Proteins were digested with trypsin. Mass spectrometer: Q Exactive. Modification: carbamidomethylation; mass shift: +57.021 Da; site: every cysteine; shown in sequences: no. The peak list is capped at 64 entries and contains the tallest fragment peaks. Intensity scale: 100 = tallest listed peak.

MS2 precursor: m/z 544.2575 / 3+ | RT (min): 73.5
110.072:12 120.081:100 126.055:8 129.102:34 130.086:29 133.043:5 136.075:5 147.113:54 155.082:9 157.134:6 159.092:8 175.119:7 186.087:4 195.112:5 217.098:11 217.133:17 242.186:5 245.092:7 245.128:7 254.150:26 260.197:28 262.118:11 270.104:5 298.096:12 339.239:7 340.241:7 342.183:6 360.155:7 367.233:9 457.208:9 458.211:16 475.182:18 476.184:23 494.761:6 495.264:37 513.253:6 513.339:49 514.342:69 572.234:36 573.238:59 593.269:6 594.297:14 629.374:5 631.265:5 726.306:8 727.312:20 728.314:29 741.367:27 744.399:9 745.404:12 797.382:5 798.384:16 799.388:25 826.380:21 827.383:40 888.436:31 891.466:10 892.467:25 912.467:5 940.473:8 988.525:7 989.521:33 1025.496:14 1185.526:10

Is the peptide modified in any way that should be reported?
No reportable modification.

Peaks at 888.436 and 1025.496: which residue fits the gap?
Measured gap 137.060 versus residue mass 137.059: a match to histidine (H).

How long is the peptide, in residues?
The peptide is 13 residues long.

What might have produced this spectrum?
FNAICHFFGYQAR
P(correct): 0.99
Other possibilities: none

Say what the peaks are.
* 120.08 = immonium F
* 888.44 = y7
* 741.37 = y6
* 1025.50 = y8
* 594.30 = y5
* 110.07 = immonium H
* 262.12 = b2
* 1185.53 = y9
* 726.31 = b6-NH3
* 245.09 = b2-NH3
* 175.12 = y1
* 593.27 = y9^2
* 513.25 = y8^2
* 133.04 = immonium C(cam)
* 136.08 = immonium Y

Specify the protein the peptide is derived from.
Pyrophosphate--fructose 6-phosphate 1-phosphotransferase subunit alpha (PFP-ALPHA, A0A3Q7GC67), residues 448 to 460 (other genes whose proteins hold it: 1).

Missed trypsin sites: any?
No site was missed.

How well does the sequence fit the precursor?
m/z (calc) = 544.2576; error = -0.2 ppm.

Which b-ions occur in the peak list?
b2.